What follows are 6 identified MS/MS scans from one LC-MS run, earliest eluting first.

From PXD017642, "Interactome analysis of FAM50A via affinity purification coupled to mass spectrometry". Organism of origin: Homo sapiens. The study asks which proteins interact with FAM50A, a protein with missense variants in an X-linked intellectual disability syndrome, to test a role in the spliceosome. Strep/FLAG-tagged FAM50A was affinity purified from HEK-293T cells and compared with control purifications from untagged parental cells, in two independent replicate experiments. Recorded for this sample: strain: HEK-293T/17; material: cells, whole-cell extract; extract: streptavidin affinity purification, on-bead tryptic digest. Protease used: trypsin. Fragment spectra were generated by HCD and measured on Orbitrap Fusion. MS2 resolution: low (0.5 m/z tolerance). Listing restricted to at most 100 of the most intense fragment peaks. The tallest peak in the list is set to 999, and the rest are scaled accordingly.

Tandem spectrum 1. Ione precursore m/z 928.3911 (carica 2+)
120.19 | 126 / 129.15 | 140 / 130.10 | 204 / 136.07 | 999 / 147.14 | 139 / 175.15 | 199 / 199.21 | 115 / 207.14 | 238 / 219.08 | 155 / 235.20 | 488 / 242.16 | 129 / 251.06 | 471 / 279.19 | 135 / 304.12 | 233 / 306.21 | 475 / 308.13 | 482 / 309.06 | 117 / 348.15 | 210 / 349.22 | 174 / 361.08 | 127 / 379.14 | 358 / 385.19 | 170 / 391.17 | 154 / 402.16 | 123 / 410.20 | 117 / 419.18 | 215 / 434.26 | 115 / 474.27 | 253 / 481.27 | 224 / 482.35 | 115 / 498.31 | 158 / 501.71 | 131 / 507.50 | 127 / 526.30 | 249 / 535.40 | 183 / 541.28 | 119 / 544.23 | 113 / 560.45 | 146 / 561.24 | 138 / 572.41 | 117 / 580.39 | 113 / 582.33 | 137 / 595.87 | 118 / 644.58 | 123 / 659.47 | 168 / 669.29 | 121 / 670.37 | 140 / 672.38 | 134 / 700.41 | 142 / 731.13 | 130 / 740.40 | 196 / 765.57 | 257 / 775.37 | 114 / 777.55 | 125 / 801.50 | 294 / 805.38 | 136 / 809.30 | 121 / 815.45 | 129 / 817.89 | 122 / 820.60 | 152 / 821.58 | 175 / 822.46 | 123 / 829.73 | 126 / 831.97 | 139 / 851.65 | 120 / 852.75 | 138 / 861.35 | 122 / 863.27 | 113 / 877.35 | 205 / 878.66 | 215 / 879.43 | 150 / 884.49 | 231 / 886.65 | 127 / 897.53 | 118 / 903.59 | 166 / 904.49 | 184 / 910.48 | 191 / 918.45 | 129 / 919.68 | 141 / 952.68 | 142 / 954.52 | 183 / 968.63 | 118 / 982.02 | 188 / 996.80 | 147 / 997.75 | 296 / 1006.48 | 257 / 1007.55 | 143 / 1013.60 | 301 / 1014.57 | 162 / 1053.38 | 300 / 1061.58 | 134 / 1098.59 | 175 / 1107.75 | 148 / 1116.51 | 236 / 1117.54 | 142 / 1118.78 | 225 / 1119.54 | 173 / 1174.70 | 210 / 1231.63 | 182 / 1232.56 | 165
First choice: SGYAFVDCPDEHWAMK
Est. probability: 90%
Not ruled out: none close
Protein's organism: Homo sapiens
Peak annotations:
120.19	imm(F)
129.15	y1-H2O
136.07	imm(Y)
147.14	y1
308.13	b3
361.08	b4-H2O
379.14	b4
507.50	y8^2
526.30	b5
535.40	y4
672.38	y5
740.40	b7
801.50	y6
919.68	p-H2O^2
1013.60	y8
1014.57	y8 iso1
1116.51	y9
1117.54	y9 iso1
1231.63	y10
1232.56	y10 iso1

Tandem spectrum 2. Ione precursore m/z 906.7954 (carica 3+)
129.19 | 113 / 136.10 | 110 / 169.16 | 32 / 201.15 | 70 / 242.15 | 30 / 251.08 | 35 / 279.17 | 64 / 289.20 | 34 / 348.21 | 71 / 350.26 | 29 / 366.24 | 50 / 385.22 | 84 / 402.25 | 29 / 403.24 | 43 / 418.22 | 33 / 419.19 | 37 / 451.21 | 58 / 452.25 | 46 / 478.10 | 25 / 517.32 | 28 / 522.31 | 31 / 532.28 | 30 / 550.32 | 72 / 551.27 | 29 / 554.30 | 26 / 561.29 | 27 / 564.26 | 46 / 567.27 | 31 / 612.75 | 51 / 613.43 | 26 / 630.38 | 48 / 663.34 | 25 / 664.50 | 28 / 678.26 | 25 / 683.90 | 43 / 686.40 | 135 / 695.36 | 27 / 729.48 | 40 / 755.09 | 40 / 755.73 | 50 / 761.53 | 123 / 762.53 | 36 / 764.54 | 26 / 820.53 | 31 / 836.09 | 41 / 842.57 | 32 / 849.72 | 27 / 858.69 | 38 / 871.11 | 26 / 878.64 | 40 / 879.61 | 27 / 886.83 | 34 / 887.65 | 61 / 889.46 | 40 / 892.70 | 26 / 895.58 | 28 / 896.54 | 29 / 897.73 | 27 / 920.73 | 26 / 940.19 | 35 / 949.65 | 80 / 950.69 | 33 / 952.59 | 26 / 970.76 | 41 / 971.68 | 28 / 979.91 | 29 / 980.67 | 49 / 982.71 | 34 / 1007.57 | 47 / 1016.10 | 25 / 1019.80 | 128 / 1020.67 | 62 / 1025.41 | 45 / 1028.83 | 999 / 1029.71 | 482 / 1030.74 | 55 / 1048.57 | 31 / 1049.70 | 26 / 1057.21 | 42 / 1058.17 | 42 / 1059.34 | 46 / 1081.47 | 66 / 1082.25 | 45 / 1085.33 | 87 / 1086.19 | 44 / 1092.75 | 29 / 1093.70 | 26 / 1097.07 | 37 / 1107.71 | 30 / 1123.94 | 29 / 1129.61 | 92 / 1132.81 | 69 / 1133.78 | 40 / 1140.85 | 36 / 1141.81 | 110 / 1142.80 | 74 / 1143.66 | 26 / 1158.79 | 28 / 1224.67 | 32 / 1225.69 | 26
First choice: EAVCFIPGEGHTLQEHQIVLVEGGR
Est. probability: 90%
Not ruled out: none close
Protein's organism: Homo sapiens
Peak annotations:
201.15	b2
289.20	y3
385.22	b4-H2O
403.24	b4
418.22	y4
517.32	y5
550.32	b5
551.27	b5 iso1
630.38	y6
663.34	b6
686.40	y19^3
729.48	y7
842.57	y8
1019.80	y19-H2O^2
1028.83	y19^2
1085.33	y20^2
1107.71	y10

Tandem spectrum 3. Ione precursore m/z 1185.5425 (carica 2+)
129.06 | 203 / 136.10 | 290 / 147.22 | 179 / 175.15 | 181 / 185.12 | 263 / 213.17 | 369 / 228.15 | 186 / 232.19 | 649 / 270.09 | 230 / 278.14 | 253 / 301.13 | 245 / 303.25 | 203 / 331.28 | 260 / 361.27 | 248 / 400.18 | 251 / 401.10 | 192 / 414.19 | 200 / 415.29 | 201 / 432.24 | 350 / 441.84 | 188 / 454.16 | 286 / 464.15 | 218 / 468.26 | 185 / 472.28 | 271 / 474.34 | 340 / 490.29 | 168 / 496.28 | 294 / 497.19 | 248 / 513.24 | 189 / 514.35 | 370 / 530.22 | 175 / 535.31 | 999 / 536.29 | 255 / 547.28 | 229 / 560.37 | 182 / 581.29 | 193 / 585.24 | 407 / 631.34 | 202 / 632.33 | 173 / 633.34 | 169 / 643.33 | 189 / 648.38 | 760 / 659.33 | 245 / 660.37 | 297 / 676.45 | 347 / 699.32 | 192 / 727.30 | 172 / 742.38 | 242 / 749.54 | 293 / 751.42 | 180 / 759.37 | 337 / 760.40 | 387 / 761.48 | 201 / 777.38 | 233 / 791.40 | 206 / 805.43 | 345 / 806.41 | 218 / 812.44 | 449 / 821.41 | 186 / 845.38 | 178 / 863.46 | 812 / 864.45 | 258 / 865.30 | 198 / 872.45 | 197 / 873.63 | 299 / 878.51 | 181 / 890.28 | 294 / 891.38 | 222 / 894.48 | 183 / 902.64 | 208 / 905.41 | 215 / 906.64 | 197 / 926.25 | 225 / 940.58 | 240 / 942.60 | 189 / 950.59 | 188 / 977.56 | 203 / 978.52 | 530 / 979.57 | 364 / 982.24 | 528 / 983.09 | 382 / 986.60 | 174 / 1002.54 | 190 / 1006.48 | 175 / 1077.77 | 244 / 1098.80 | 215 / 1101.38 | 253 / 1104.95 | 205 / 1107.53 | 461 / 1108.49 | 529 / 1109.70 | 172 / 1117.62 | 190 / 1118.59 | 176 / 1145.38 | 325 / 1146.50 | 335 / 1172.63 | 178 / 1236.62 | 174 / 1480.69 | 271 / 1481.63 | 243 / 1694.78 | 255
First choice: VLGENYTLEDEEDSQICTVGR
Est. probability: 90%
Not ruled out: none close
Protein's organism: Homo sapiens
Peak annotations:
136.10	imm(Y)
175.15	y1
185.12	a2
213.17	b2
232.19	y2
270.09	b3
331.28	y3
415.29	y4-NH3
432.24	y4
496.28	b5-NH3
513.24	b5
535.31	y5
536.29	y5 iso1
631.34	y6-NH3
648.38	y6
659.33	b6-NH3
676.45	b6 or y12^2
759.37	b7-H2O
760.40	b7-NH3
761.48	b7-NH3 iso1
777.38	b7
863.46	y8
864.45	y8 iso1
872.45	b8-H2O
978.52	y9
979.57	y9 iso1
986.60	y17^2
1002.54	b9-NH3
1107.53	y10
1117.62	b10-NH3
1236.62	y11
1480.69	y13
1481.63	y13 iso1
1694.78	y15

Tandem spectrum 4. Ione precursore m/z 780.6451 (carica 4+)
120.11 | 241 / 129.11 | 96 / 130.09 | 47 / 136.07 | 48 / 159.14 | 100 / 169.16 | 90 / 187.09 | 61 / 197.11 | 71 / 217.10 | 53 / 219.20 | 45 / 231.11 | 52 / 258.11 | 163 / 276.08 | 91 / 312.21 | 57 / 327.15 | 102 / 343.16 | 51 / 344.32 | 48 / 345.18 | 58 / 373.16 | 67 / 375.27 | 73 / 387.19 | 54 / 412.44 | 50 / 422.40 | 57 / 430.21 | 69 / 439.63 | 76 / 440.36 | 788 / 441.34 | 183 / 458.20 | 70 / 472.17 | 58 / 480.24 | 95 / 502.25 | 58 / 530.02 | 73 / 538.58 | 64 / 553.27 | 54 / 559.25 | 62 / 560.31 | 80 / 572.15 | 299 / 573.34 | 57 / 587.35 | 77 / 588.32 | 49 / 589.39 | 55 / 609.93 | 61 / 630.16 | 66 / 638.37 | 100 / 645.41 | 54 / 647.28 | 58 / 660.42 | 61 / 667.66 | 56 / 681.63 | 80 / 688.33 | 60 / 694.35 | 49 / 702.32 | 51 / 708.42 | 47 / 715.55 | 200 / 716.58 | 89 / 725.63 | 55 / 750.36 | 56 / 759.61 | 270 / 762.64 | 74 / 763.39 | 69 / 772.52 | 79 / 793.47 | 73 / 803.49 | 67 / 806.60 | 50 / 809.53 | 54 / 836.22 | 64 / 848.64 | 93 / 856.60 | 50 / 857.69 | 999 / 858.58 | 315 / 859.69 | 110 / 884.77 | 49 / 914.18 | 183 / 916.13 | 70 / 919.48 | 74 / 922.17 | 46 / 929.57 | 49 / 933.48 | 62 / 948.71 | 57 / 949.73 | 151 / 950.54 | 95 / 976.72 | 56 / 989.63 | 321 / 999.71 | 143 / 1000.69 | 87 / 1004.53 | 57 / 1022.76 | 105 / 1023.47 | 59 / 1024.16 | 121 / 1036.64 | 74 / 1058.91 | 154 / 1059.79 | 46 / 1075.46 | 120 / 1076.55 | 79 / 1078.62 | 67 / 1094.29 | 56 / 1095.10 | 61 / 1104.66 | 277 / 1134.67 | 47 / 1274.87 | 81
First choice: GSMVGPFQEAAFALPVSGMDKPVFTDPPVK
Est. probability: 99%
Not ruled out: none close
Mods: none
Protein's organism: Homo sapiens
Peak annotations:
120.11	imm(F)
129.11	y1-H2O
258.11	b3-H2O
276.08	b3
343.16	y3
375.27	b4
440.36	y4
441.34	y4 iso1
572.15	y16^3
638.37	y6-H2O
759.61	y14^2
803.49	y7
848.64	y16-H2O^2
857.69	y16^2
914.18	y17^2
933.48	b9
949.73	y18^2
999.71	y9
1000.69	y9 iso1
1004.53	b10
1058.91	y20^2
1075.46	b11
1076.55	b11 iso1
1094.29	y21^2

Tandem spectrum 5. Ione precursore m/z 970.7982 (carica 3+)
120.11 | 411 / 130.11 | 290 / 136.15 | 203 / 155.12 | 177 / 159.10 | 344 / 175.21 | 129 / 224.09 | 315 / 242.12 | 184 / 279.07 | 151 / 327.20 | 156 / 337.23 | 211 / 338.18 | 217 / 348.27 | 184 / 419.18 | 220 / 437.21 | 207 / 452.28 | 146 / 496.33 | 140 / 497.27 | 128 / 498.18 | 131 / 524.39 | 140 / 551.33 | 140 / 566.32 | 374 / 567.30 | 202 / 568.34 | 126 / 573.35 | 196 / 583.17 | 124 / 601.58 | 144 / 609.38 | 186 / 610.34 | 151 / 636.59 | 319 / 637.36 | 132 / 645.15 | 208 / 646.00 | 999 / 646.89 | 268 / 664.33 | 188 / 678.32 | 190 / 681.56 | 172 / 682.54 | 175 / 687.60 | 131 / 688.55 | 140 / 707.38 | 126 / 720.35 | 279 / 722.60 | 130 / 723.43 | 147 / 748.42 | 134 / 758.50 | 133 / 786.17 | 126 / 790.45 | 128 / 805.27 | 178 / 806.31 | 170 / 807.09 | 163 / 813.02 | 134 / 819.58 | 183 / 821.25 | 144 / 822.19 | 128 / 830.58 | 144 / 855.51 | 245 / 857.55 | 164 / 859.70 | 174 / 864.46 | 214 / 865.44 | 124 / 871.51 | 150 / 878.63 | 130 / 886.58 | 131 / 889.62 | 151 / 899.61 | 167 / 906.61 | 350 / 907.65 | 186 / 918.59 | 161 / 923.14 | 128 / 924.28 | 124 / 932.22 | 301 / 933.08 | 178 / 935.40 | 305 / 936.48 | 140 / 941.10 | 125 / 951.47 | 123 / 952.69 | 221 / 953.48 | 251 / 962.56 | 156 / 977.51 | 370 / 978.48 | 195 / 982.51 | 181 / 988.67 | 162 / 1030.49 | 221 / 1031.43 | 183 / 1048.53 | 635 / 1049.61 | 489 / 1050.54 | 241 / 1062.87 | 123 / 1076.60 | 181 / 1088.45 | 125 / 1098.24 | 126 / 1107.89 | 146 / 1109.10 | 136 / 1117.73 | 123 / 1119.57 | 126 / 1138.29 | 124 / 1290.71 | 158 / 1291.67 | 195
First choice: EAGCSSETGLLPGSIFAPSGANSLLDMASK
Est. probability: 90%
Not ruled out: none close
Protein's organism: Homo sapiens
Peak annotations:
120.11	imm(F)
551.33	y5
646.00	y13^2
664.33	y6 or b7
681.56	y14^2
859.70	b18^2
864.46	y8
865.44	y8 iso1
932.22	y19^2
935.40	b10
936.48	b10 iso1
988.67	y20^2
1030.49	b11-H2O
1031.43	b11-H2O iso1
1048.53	b11
1290.71	y13

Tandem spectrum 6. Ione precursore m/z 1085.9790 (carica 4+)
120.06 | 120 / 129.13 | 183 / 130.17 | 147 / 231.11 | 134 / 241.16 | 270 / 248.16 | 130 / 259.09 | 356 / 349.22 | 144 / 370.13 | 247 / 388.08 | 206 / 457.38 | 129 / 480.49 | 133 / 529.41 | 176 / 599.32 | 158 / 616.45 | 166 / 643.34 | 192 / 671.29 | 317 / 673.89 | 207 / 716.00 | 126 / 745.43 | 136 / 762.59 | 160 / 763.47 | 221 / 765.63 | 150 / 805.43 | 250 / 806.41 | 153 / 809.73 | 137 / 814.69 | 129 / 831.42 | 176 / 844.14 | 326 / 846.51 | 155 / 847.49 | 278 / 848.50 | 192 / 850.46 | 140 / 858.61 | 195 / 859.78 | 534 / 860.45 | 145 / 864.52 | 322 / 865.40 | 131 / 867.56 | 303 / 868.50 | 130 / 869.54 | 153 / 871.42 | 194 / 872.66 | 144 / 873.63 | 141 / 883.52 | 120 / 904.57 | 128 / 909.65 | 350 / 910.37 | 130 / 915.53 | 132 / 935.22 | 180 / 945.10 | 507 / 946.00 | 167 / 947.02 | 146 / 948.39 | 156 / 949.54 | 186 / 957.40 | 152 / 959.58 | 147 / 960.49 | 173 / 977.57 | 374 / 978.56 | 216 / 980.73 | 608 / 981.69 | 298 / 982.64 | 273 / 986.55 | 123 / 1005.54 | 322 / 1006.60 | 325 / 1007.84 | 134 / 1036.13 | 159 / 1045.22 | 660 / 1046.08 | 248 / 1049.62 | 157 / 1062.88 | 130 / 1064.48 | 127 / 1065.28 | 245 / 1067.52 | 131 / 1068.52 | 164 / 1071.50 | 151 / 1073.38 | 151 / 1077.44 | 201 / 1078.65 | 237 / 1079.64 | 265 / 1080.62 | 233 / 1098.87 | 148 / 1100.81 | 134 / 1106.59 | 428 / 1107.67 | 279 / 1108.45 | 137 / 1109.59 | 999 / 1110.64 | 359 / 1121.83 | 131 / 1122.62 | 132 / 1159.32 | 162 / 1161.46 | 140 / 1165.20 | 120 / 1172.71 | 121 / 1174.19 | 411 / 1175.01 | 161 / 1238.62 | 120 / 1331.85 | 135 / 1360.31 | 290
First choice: KISSLSFTLEEEEEGGEEEEEAAMYEEEMEREEITTK
Est. probability: 99%
Not ruled out: none close
Mods: none
Protein's organism: Homo sapiens
Peak annotations:
120.06	imm(F)
129.13	y1-H2O
231.11	y2-NH3
248.16	y2
349.22	y3
529.41	b5
599.32	b6-NH3
616.45	b6
745.43	b7-H2O
762.59	y12^2
763.47	b7
844.14	y13^2
846.51	b8-H2O
847.49	b8-NH3
848.50	b8-NH3 iso1
864.52	b8
865.40	b8 iso1
909.65	y14^2
945.10	y15^2
959.58	b9-H2O
977.57	b9
978.56	b9 iso1
980.73	y16^2
1005.54	y8
1045.22	y17^2
1062.88	b19^2
1106.59	b10
1107.67	b10 iso1
1109.59	y18^2
1174.19	y19^2
1238.62	y20^2
1331.85	y22^2 or b34^3
1360.31	y23^2